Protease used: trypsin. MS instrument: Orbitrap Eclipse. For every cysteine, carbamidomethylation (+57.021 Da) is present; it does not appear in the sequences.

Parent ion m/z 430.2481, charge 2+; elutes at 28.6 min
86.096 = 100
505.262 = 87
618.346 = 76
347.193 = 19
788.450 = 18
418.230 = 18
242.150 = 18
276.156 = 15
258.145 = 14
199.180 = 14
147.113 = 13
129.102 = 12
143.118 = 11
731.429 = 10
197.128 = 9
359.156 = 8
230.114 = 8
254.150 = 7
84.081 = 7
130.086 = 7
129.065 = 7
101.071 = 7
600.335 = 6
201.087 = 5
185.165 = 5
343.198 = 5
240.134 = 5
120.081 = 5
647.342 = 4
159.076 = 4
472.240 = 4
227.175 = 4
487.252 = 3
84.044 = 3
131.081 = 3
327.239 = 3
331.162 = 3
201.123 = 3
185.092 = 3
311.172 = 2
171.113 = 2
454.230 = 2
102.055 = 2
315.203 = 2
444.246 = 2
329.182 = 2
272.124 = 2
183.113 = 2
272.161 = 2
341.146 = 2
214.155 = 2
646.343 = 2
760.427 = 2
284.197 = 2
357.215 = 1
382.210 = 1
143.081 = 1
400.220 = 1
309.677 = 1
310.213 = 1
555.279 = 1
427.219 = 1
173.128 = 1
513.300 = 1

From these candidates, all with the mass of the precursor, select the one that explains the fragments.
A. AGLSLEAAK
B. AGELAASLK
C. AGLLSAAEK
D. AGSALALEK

It is C, AGLLSAAEK. The b and y ion matches total 9 for A, 4 for B, 12 for C and 6 for D.

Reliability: 0.99
Ions assigned: 84.044 is imm E-H2O, 84.081 is imm K-NH3, 86.096 is imm L/I, 101.071 is a2, 102.055 is imm E, 129.065 is b2, 129.102 is y1-H2O, 130.086 is y1-NH3, 131.081 is SA-CO internal, 143.081 is AA internal, 143.118 is GL-CO internal, 147.113 is y1, 159.076 is SA internal, 171.113 is GL internal, 173.128 is LS-CO internal, 183.113 is LS-H2O internal, 199.180 is LL-CO internal, 201.087 is AE internal, 201.123 is LS internal, 214.155 is a3, 227.175 is LL internal, 230.114 is SAA internal, 242.150 is b3, 254.150 is LSA-H2O internal, 258.145 is y2-H2O, 272.124 is AAE internal, 272.161 is LSA internal, 276.156 is y2, 284.197 is GLL internal, 309.677 is y6(2+), 329.182 is y3-H2O, 343.198 is LSAA internal, 347.193 is y3, 357.215 is y7-H2O(2+), 359.156 is SAAE internal, 400.220 is y4-H2O, 418.230 is y4, 487.252 is y5-H2O, 505.262 is y5, 513.300 is b6, 600.335 is y6-H2O, 618.346 is y6, 731.429 is y7, 788.450 is y8